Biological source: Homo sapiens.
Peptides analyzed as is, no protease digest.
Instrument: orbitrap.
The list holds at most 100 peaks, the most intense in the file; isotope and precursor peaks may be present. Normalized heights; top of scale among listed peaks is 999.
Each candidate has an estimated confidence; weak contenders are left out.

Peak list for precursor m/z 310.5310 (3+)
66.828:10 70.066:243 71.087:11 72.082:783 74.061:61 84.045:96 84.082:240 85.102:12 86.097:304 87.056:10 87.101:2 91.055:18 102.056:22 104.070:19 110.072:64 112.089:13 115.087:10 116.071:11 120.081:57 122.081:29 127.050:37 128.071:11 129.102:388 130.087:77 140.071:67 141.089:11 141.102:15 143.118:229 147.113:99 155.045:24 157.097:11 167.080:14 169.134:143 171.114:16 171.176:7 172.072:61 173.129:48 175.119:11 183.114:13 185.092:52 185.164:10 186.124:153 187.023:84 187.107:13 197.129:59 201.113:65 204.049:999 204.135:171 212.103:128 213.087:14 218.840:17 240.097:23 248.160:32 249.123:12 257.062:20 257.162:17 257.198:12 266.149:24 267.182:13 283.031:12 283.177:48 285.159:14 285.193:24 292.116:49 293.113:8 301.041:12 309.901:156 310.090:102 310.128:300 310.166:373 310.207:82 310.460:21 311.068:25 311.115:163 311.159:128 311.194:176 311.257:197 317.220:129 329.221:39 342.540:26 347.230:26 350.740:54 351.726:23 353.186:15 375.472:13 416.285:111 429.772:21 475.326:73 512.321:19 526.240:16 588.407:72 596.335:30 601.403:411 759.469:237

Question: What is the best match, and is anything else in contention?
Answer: AVGNIKVTK 0.99

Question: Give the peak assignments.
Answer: immonium V at 72.082 | y1-H2O at 129.102 | immonium L/I at 86.097 | immonium K-NH3 at 84.082 | y7 at 759.469 | a2 at 143.118 | y1 at 147.113 | y1-NH3 at 130.087 | y4 at 475.326 | y5 at 588.407 | y1^2+ at 74.061 | b6-H2O^2+ at 283.177 | y3-H2O at 329.221 | y2 at 248.160 | y3 at 347.230 | y6^2+ at 351.726 | y8^2+ at 429.772 | b2 at 171.114 | y2-NH3^2+ at 116.071 | immonium N at 87.056 | immonium L/I isotope at 87.101

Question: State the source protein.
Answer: ATP-dependent RNA helicase DDX18 (DDX18, Q9NVP1), residues 77 to 85.

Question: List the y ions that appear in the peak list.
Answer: y1, y2, y3, y4, y5, y6, y7 and y8.

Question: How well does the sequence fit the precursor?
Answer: Compared with the calculated m/z (310.5308), the error amounts to +0.6 ppm.